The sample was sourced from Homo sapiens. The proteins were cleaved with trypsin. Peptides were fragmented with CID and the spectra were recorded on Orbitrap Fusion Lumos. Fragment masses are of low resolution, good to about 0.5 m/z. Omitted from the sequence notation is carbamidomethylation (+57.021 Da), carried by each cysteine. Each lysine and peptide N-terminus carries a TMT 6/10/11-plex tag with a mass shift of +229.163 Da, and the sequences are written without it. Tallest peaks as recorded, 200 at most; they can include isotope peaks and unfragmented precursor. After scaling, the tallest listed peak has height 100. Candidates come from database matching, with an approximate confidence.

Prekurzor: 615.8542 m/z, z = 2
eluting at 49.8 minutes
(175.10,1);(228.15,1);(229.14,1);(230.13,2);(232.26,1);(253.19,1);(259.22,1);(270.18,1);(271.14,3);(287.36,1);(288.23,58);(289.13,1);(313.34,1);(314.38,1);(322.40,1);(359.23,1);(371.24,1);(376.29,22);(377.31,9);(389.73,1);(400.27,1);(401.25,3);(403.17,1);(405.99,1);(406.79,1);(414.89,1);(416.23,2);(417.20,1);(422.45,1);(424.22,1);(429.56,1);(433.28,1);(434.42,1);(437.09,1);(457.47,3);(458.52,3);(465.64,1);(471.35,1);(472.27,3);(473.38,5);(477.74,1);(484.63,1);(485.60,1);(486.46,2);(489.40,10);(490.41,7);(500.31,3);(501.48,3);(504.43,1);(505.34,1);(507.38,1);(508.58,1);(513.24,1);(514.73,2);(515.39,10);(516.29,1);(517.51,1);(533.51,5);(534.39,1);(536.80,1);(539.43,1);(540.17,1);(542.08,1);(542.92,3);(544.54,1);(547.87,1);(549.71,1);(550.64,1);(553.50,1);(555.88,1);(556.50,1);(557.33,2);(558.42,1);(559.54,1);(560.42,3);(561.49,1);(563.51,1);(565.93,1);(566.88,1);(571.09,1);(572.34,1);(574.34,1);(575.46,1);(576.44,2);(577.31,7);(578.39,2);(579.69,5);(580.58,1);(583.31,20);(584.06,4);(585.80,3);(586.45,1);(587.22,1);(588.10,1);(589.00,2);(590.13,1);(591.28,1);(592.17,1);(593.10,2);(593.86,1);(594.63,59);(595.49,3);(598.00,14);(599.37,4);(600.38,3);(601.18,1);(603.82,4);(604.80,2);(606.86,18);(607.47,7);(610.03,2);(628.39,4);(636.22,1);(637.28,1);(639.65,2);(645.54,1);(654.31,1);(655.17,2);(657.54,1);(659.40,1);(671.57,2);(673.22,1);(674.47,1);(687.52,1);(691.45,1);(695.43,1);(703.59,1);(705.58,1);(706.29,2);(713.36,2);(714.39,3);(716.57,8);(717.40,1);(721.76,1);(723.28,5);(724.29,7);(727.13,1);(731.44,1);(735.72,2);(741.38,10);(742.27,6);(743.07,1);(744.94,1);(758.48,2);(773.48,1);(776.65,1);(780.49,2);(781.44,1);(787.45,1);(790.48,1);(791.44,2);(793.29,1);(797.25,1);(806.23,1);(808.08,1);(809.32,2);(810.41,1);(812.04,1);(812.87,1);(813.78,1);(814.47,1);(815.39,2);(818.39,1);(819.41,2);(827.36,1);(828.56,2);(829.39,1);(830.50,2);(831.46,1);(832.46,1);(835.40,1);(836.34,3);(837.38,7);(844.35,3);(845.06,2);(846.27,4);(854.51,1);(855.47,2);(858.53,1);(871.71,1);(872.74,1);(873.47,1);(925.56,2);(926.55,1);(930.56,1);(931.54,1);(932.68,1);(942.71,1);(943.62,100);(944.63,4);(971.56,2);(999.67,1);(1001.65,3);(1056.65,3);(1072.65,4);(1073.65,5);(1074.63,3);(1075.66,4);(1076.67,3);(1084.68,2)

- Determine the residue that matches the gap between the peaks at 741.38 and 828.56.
  The interval measures 87.18 and matches serine (S), residue mass 87.03.

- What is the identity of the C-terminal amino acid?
  The residue is arginine (R).

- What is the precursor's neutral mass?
  1229.694 Da, which is the difference m/z − 1.00728 multiplied by 2.

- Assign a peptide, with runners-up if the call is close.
  #1 GNVQISDLR | 99%

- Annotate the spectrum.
  288.23 y2, 401.25 b2, 500.31 b3, 606.86 precursor-18^2+, 628.39 b4, 741.38 b5, 828.56 b6, 829.39 b6 13C, 830.50 y7, 831.46 y7 13C, 943.62 b7, 1056.65 b8